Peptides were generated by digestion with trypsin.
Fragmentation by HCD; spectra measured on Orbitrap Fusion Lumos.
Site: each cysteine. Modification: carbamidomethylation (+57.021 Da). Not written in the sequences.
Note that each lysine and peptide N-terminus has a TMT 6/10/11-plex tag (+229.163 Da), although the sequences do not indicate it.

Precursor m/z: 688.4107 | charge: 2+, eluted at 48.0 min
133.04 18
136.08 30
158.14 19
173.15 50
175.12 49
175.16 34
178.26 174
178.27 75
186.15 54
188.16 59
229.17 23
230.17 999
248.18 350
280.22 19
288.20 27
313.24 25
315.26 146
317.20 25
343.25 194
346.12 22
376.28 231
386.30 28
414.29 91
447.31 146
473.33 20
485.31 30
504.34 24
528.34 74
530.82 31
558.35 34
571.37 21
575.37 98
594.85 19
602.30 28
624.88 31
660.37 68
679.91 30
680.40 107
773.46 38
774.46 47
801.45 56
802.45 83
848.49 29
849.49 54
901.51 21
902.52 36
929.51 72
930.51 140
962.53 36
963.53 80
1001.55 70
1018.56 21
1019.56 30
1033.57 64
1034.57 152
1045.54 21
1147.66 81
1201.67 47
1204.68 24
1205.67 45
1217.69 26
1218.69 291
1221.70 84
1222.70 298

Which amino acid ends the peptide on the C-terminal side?
Lysine, written K.

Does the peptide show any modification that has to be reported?
No, nothing to report.

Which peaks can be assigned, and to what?
376.28 = y1 | 447.31 = y2 | 575.37 = y3 | 848.49 = y5 | 962.53 = y6 | 1033.57 = y7 | 343.25 = b1 | 414.29 = b2 | 528.34 = b3 | 801.45 = b5 | 929.51 = b6 | 558.35 = y3-17 | 315.26 = a1 | 386.30 = a2 | 773.46 = a5 | 901.51 = a6 | 346.12 = int ANC | 133.04 = imm. C(cam) | 230.17 = tag ion

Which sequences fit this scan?
LANCLQAK
Conf.: confident, 99%
Alternatives: n/a

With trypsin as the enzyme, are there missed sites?
Missed sites: 0.